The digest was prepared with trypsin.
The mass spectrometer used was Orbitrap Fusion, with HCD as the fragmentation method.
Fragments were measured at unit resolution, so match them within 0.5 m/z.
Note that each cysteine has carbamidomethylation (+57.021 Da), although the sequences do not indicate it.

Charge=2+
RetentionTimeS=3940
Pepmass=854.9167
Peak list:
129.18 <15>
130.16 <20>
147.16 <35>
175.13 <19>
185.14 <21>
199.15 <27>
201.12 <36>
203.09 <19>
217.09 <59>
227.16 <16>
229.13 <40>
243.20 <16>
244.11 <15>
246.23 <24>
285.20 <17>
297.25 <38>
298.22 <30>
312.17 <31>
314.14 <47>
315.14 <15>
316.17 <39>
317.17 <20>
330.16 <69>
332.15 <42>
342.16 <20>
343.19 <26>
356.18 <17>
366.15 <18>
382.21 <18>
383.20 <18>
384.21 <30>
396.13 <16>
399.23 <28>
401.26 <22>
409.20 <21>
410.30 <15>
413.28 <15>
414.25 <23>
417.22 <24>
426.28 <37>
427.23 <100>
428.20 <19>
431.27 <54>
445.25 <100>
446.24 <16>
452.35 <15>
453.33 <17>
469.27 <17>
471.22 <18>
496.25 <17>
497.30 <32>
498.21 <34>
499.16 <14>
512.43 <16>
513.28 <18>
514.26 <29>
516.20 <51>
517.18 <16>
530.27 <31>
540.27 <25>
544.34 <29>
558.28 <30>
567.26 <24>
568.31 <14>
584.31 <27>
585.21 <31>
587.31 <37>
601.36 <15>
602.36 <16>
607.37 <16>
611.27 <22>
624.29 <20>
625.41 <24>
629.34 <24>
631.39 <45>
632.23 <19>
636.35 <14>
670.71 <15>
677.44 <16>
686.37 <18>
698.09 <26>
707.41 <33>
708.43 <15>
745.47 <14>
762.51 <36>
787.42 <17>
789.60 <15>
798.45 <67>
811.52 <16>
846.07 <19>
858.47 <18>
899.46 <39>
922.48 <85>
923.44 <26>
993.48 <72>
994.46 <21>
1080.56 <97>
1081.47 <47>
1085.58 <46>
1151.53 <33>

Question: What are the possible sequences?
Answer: LDSELASACMSINAVK, high

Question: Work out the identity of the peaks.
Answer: y1 +K at 147.16 | y2 +V at 246.23 | y4 +NA at 431.27 | y5 +I at 544.34 | y6 +S at 631.39 | y7 +M at 762.51 | y8 +C at 922.48 | y9 +A at 993.48 | y9++ at 497.30 | y10 +S at 1080.56 | y11 +A at 1151.53 | y15++ at 798.45 | b2 +LD at 229.13 | b3 +S at 316.17 | b4 +E at 445.25 | b5 +L at 558.28 | b6 +A at 629.34 | b8 +SA at 787.42 | y4-H2O at 413.28 | y4-NH3 at 414.25 | b4-H2O at 427.23 | b5-H2O at 540.27 | b6-H2O at 611.27 | a2 at 201.12 | a4 at 417.22 | a5 at 530.27 | a6 at 601.36 | p-H2O++ at 846.07 | b4-H2O 13C at 428.20 | b4 13C at 446.24 | y6 13C at 632.23 | y8 13C at 923.44 | y9 13C at 994.46 | y10 13C at 1081.47

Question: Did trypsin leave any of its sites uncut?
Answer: Zero missed sites.